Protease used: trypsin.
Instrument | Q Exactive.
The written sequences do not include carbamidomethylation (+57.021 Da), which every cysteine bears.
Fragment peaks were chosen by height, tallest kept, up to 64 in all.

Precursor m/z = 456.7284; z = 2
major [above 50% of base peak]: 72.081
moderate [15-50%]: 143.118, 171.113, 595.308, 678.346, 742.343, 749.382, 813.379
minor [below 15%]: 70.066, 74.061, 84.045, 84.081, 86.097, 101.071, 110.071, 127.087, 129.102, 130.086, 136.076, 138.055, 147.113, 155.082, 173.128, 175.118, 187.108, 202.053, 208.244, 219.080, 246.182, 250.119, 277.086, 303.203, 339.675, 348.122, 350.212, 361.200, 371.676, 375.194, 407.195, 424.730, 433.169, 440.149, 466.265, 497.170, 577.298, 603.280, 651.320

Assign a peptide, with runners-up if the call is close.
VAM(+15.99)EYGVK (0.99)

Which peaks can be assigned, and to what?
72.08 -> imm(V); 143.12 -> a2; 749.38 -> y7-CH4SO; 813.38 -> y7; 742.34 -> y6; 171.11 -> b2; 678.35 -> y6-CH4SO; 595.31 -> y5; 129.10 -> y1-H2O; 466.27 -> y4; 147.11 -> y1; 375.19 -> y7-CH4SO 2+; 84.08 -> imm(K-NH3); 303.20 -> y3; 136.08 -> imm(Y); 130.09 -> y1-NH3; 339.68 -> y6-CH4SO 2+; 407.20 -> y7 2+; 577.30 -> y5-H2O; 277.09 -> internal-M(+15.99)E; 84.05 -> imm(E-H2O); 371.68 -> y6 2+; 603.28 -> b6-CH4SO; 219.08 -> internal-AM(+15.99); 348.12 -> internal-AM(+15.99)E; 424.73 -> p-CH4SO 2+; 497.17 -> internal-M(+15.99)EYG; 246.18 -> y2; 440.15 -> internal-M(+15.99)EY